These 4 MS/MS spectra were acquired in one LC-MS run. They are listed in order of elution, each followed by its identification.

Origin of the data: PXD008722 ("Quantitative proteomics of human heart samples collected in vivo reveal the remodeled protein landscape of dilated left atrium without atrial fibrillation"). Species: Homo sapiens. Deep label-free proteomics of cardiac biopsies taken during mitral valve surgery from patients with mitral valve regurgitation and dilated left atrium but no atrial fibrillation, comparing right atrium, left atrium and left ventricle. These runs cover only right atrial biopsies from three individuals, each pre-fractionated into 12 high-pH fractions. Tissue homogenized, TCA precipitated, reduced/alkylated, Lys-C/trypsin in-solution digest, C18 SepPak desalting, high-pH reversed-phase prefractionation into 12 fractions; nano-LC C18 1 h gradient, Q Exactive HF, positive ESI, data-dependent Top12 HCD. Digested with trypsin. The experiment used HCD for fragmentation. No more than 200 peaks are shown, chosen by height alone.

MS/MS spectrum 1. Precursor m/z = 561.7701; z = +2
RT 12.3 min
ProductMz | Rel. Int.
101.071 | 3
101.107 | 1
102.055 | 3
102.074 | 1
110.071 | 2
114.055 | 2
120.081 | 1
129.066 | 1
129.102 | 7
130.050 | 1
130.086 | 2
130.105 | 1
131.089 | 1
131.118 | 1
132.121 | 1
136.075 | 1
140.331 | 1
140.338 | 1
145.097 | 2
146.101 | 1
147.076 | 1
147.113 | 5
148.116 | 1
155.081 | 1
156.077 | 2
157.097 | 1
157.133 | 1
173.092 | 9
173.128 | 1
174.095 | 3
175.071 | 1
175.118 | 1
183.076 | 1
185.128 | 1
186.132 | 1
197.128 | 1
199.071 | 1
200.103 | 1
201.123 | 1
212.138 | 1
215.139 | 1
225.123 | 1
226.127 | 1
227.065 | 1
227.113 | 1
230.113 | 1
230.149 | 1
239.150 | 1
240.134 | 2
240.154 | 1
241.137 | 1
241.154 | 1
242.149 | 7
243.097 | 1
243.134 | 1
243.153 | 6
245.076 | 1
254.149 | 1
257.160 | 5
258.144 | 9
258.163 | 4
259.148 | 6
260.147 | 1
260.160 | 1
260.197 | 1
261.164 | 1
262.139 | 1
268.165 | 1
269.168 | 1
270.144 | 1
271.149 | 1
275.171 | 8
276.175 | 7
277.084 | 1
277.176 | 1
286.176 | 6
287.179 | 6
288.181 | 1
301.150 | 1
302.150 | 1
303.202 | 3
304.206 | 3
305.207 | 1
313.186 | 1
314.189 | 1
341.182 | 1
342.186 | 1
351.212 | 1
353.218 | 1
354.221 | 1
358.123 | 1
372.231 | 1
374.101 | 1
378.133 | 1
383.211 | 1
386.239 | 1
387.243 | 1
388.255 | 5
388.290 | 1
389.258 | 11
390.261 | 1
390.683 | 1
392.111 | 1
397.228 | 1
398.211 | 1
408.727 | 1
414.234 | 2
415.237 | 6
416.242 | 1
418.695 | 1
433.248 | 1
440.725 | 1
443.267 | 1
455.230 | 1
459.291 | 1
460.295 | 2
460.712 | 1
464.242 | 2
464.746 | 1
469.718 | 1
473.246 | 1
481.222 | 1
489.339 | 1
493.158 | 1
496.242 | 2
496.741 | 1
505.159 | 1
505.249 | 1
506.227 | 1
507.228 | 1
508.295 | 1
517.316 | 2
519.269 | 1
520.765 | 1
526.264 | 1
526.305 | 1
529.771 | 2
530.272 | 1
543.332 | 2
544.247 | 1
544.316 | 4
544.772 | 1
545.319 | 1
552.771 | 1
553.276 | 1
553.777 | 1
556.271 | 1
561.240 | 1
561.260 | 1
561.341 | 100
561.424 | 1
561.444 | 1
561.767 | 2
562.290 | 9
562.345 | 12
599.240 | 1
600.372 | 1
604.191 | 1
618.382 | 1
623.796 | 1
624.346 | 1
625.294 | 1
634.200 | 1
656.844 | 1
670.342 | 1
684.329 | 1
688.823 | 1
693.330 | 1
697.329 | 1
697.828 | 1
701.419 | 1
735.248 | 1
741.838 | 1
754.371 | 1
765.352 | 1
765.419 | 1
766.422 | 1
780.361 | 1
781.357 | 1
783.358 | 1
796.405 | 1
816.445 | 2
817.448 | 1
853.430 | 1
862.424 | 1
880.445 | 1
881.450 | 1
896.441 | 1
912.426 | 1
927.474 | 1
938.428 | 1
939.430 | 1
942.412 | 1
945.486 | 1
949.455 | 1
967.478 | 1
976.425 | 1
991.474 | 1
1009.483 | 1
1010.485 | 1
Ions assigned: 147.113: y1, 260.197: y2, 388.290: y3, 489.339: y4, 618.382: y5, 765.419: y6, 383.211: y6(2+), 880.445: y7, 440.725: y7(2+), 1009.483: y8, 505.249: y8(2+), 114.055: b1, 243.097: b2, 358.123: b3, 505.159: b4, 634.200: b5, 735.248: b6, 976.425: b8, 129.102: y1-18, 130.086: y1-17, 600.372: y5-18, 701.419: y6-64, 351.212: y6-64(2+), 816.445: y7-64, 408.727: y7-64(2+), 945.486: y8-64, 991.474: y8-18, 473.246: y8-64(2+), 496.242: y8-18(2+), 912.426: b8-64, 529.771: p-64(2+), 552.771: p-18(2+), 561.767: p(2+), 101.107: imm K, 102.055: imm E, 130.105: y1-18+i, 131.089: y1-17+i, 148.116: y1+i, 496.741: y8-18(2+)+i, 530.272: p-64(2+)+i, 553.276: p-18(2+)+i, 766.422: y6+i, 817.448: y7-64+i, 881.450: y7+i, 1010.485: y8+i
Potential peptides:
1. [+42.0106]-AEDM[+15.9949]ETKIK	high
Explained intensity: 13%
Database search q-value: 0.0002

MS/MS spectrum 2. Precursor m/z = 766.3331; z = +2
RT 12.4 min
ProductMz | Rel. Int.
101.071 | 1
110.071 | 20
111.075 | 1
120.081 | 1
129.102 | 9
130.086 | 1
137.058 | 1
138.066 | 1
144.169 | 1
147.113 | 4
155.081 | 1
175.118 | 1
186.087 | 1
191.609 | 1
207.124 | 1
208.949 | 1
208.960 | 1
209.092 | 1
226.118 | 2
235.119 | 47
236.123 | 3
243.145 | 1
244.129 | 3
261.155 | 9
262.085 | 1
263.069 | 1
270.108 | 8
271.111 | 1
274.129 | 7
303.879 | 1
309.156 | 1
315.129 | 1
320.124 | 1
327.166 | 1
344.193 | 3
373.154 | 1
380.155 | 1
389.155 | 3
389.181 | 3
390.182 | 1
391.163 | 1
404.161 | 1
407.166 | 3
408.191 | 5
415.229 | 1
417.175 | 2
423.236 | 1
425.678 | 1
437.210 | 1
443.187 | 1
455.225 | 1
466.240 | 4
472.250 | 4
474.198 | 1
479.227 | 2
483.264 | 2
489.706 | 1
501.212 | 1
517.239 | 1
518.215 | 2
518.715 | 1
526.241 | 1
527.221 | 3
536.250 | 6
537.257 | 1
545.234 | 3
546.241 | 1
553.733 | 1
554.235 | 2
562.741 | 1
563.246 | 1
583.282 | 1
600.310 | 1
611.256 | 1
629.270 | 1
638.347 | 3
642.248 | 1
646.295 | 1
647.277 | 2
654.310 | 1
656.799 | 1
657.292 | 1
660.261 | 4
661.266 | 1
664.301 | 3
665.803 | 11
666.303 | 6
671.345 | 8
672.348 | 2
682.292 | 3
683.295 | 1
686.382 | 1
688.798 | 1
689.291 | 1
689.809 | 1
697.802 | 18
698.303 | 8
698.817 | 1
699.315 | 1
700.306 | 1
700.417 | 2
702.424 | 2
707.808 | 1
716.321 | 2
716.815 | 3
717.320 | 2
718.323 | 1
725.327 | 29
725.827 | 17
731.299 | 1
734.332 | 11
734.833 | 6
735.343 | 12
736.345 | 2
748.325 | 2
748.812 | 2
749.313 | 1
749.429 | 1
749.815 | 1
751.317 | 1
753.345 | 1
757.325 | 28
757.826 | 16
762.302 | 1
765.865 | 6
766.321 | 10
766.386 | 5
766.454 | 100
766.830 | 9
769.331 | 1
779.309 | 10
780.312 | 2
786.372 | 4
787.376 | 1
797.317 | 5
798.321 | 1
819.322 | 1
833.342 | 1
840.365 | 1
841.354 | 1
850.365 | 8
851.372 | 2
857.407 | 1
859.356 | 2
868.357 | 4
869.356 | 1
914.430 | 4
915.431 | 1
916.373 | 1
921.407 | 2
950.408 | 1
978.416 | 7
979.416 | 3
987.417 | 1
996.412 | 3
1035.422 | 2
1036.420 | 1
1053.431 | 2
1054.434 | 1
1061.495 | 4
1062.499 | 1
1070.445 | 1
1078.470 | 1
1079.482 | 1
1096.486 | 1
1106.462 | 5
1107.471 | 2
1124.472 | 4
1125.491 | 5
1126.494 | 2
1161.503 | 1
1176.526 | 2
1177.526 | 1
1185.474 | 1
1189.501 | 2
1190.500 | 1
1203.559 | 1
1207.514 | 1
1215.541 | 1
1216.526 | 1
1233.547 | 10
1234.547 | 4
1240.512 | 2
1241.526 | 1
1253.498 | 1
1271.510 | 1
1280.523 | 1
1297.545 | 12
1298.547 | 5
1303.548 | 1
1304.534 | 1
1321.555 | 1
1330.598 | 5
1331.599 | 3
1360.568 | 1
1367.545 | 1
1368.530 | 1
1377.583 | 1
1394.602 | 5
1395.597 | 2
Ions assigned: 147.113: y1, 261.155: y2, 408.191: y3, 479.227: y4, 536.250: y5, 664.301: y6, 735.343: y7, 850.365: y8, 921.407: y9, 978.416: y10, 1125.491: y11, 563.246: y11(2+), 1240.512: y12, 1297.545: y13, 1394.602: y14, 697.802: y14(2+), 235.119: b2, 407.166: b4, 554.235: b5, 611.256: b6, 682.292: b7, 797.317: b8, 868.357: b9, 996.412: b10, 1053.431: b11, 527.221: b11(2+), 1124.472: b12, 562.741: b12(2+), 1271.510: b13, 129.102: y1-18, 130.086: y1-17, 243.145: y2-18, 244.129: y2-17, 344.193: y3-64, 390.182: y3-18, 391.163: y3-17, 415.229: y4-64, 472.250: y5-64, 600.310: y6-64, 647.277: y6-17, 671.345: y7-64, 786.372: y8-64, 833.342: y8-17, 417.175: y8-17(2+), 857.407: y9-64, 914.430: y10-64, 1061.495: y11-64, 1176.526: y12-64, 1233.547: y13-64, 1280.523: y13-17, 1330.598: y14-64, 1377.583: y14-17, 665.803: y14-64(2+), 688.798: y14-18(2+), 274.129: b3-18, 389.155: b4-18, 779.309: b8-18, 425.678: b9-18(2+), 489.706: b10-18(2+), 1035.422: b11-18, 518.215: b11-18(2+), 1106.462: b12-18, 553.733: b12-18(2+), 1207.514: b13-64, 1253.498: b13-18, 1321.555: b14-64, 1367.545: b14-18, 1368.530: b14-17, 207.124: a2, 526.241: a5, 840.365: a9, 734.332: p-64(2+), 757.325: p-18(2+), 155.081: internal PG, 186.087: internal QG, 262.085: internal M[+15.9949]N, 270.108: internal PGD, 315.129: internal DAQ, 320.124: internal GDF, 404.161: internal QGAM[+15.9949], 474.198: internal PGDFG, 545.234: internal PGDFGA, 101.071: imm Q, 110.071: imm H, 120.081: imm F, 111.075: imm H+i, 236.123: b2+i, 271.111: internal PGD+i, 518.715: b11-18(2+)+i, 537.257: y5+i, 546.241: internal PGDFGA+i, 666.303: y14-64(2+)+i, 672.348: y7-64+i, 683.295: b7+i, 698.303: y14(2+)+i, 734.833: p-64(2+)+i, 736.345: y7+i, 757.826: p-18(2+)+i, 780.312: b8-18+i, 787.376: y8-64+i, 798.321: b8+i, 851.372: y8+i, 869.356: b9+i, 915.431: y10-64+i, 979.416: y10+i, 1036.420: b11-18+i, 1054.434: b11+i, 1062.499: y11-64+i, 1107.471: b12-18+i, 1126.494: y11+i, 1177.526: y12-64+i, 1234.547: y13-64+i, 1241.526: y12+i, 1298.547: y13+i, 1331.599: y14-64+i, 1395.597: y14+i
Potential peptides:
1. HPGDFGADAQGAM[+15.9949]NK	very high
Explained intensity: 64%
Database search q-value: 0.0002

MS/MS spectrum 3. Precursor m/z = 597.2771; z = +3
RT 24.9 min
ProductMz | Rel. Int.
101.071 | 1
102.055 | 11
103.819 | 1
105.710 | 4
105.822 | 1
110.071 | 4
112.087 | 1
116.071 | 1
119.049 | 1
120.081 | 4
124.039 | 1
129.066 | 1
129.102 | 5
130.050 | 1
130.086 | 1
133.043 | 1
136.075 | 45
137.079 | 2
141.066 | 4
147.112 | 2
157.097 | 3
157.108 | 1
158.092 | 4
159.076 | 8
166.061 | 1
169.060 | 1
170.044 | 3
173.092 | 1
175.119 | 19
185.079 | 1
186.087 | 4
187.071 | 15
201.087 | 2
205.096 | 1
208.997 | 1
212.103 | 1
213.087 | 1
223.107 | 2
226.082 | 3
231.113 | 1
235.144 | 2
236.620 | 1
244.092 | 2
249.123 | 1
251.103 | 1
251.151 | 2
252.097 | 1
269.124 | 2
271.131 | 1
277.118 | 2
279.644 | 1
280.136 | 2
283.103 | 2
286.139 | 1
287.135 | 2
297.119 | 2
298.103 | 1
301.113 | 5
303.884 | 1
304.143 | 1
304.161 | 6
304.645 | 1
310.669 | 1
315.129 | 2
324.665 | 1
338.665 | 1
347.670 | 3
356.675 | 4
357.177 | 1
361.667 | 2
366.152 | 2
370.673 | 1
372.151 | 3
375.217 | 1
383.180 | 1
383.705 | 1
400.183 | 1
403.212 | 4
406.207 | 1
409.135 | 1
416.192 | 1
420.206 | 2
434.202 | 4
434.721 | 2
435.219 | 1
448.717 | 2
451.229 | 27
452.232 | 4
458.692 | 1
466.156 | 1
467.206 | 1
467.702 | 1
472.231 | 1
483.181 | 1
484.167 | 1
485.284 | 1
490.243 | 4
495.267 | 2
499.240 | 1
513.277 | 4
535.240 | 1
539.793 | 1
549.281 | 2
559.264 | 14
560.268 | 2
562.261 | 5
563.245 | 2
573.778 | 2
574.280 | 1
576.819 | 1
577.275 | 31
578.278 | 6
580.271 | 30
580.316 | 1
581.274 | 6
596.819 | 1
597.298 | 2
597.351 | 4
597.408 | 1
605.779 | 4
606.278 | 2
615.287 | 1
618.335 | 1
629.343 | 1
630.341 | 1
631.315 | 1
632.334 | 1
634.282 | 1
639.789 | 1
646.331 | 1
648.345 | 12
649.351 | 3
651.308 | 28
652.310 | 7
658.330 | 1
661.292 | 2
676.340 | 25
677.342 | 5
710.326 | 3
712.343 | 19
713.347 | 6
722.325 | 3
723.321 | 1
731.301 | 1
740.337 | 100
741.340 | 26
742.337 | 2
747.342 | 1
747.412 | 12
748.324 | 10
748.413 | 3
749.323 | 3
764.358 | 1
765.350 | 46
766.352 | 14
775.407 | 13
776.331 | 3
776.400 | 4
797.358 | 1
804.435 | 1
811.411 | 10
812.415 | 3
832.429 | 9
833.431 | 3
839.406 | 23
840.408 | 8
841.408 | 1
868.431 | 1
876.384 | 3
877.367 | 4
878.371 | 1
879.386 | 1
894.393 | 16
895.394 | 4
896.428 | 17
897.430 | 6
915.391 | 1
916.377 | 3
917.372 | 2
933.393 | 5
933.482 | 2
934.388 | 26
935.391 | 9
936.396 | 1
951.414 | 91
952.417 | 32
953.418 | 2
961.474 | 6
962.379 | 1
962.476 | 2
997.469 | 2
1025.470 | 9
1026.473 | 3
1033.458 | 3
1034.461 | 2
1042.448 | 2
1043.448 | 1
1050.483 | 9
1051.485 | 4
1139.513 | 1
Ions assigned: 175.119: y1, 304.161: y2, 451.229: y3, 580.271: y4, 651.308: y5, 765.350: y6, 383.180: y6(2+), 894.393: y7, 951.414: y8, 1050.483: y9, 304.143: b2, 403.212: b3, 490.243: b4, 577.275: b5, 740.337: b6, 370.673: b6(2+), 839.406: b7, 420.206: b7(2+), 896.428: b8, 448.717: b8(2+), 1025.470: b9, 1139.513: b10, 605.779: b11(2+), 157.108: y1-18, 158.092: y1-17, 287.135: y2-17, 434.202: y3-17, 562.261: y4-18, 563.245: y4-17, 634.282: y5-17, 747.342: y6-18, 748.324: y6-17, 876.384: y7-18, 877.367: y7-17, 934.388: y8-17, 467.206: y8-18(2+), 467.702: y8-17(2+), 1033.458: y9-17, 472.231: b4-18, 236.620: b4-18(2+), 513.277: b5-64, 559.264: b5-18, 280.136: b5-18(2+), 676.340: b6-64, 722.325: b6-18, 361.667: b6-18(2+), 775.407: b7-64, 832.429: b8-64, 961.474: b9-64, 661.292: b12-18(2+), 375.217: a3, 549.281: a5, 712.343: a6, 811.411: a7, 868.431: a8, 997.469: a9, 129.102: internal VG-28, 157.097: internal VG, 159.076: internal GE-28, 169.060: internal GE-18, 173.092: internal AE-28, 186.087: internal NA, 187.071: internal GE, 201.087: internal AE, 223.107: internal SY-28, 226.082: internal EN-18, 244.092: internal EN, 249.123: internal EF-28, 251.103: internal SY, 277.118: internal EF, 283.103: internal GEN-18, 286.139: internal VGE, 297.119: internal ENA-18, 301.113: internal GEN, 315.129: internal ENA, 372.151: internal GENA, 400.183: internal VGEN, 102.055: imm E, 112.087: imm R-17, 120.081: imm F, 136.075: imm Y, 137.079: imm Y+i, 452.232: y3+i, 560.268: b5-18+i, 578.278: b5+i, 581.274: y4+i, 606.278: b11(2+)+i, 652.310: y5+i, 677.342: b6-64+i, 713.347: a6+i, 741.340: b6+i, 742.337: b6+2i, 749.323: y6-17+i, 766.352: y6+i, 812.415: a7+i, 833.431: b8-64+i, 840.408: b7+i, 841.408: b7+2i, 878.371: y7-17+i, 895.394: y7+i, 897.430: b8+i, 935.391: y8-17+i, 936.396: y8-17+2i, 952.417: y8+i, 953.418: y8+2i, 962.476: b9-64+i, 1026.473: b9+i, 1034.461: y9-17+i, 1051.485: y9+i
Potential peptides:
1. RM[+15.9949]VSSYVGENAEFER	very high
Explained intensity: 86%
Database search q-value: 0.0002

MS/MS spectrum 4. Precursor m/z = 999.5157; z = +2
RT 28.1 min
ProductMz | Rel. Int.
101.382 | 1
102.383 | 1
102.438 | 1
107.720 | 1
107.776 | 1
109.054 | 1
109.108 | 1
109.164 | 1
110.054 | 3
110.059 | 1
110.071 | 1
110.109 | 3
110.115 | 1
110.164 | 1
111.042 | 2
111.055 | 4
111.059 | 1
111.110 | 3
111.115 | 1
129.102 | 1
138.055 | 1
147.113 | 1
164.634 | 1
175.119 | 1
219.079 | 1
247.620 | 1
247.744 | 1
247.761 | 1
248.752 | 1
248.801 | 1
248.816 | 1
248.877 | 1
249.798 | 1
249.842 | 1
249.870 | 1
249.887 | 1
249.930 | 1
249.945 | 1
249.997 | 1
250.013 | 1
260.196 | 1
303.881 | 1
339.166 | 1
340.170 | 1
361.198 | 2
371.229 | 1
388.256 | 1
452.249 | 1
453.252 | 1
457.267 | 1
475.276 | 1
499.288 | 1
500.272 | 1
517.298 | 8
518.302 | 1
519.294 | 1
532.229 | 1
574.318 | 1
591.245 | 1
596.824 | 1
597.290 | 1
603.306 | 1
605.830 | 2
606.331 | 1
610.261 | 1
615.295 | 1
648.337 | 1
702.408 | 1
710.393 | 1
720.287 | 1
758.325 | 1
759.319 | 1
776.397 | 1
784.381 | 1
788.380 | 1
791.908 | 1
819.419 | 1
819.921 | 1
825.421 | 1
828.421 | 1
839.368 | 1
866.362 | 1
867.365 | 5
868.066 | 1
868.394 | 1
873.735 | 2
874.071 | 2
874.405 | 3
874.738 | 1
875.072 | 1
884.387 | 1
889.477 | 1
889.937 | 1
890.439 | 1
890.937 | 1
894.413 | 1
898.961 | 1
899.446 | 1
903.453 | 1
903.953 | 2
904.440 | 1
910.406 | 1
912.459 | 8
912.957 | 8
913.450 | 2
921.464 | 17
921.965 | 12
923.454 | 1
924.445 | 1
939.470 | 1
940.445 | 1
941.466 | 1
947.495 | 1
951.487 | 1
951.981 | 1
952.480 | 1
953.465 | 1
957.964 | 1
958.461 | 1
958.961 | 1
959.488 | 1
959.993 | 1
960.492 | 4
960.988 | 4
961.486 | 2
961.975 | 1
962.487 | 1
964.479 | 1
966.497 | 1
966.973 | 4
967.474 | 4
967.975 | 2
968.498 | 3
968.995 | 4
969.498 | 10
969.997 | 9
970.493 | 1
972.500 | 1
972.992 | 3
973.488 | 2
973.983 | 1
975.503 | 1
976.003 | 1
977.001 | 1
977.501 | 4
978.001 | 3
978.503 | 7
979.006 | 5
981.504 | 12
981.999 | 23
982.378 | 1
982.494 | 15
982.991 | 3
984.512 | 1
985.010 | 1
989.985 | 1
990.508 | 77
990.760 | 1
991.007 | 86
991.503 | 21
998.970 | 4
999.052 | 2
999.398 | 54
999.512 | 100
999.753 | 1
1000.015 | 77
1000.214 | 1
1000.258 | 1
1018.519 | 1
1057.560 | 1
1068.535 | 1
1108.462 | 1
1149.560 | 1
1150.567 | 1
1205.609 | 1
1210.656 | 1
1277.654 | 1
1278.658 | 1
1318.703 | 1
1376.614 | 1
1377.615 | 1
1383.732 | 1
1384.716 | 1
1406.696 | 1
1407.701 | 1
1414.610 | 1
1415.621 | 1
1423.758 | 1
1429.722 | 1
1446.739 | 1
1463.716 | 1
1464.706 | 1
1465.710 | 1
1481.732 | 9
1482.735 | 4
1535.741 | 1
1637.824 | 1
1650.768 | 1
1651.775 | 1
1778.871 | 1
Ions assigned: 175.119: y1, 361.198: y2, 517.298: y3, 941.466: y7, 1210.656: y9, 605.830: y9(2+), 791.908: y13(2+), 788.380: b8, 1057.560: b10, 648.337: b12(2+), 1481.732: b14, 1637.824: b15, 819.419: b15(2+), 912.459: b16(2+), 499.288: y3-18, 500.272: y3-17, 615.295: y4-17, 923.454: y7-18, 924.445: y7-17, 596.824: y9-18(2+), 1277.654: b12-18, 1463.716: b14-18, 1464.706: b14-17, 903.453: b16-18(2+), 903.953: b16-17(2+), 990.508: p-18(2+), 999.512: p(2+), 110.071: imm H, 518.302: y3+i, 606.331: y9(2+)+i, 819.921: b15(2+)+i, 912.957: b16(2+)+i, 991.007: p-18(2+)+i, 991.503: p-18(2+)+2i, 1000.015: p(2+)+i, 1278.658: b12-18+i, 1465.710: b14-17+i, 1482.735: b14+i
Potential peptides:
1. QLSSGVSEIRHTADRWR	high
Explained intensity: 58%
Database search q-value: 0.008
Further peaks fit a co-eluting peptide: AM[+15.9949]KDEEKMELQEMQLK [z=2] - 147.113: y1, 219.079: b2, 260.196: y2, 388.256: y3, 519.294: y4, 591.245: b5, 720.287: b6, 776.397: y6, 889.477: y7, 1018.519: y8, 1108.462: b9, 1149.560: y9, 1406.696: y11, 1535.741: y12, 1650.768: y13, 1778.871: y14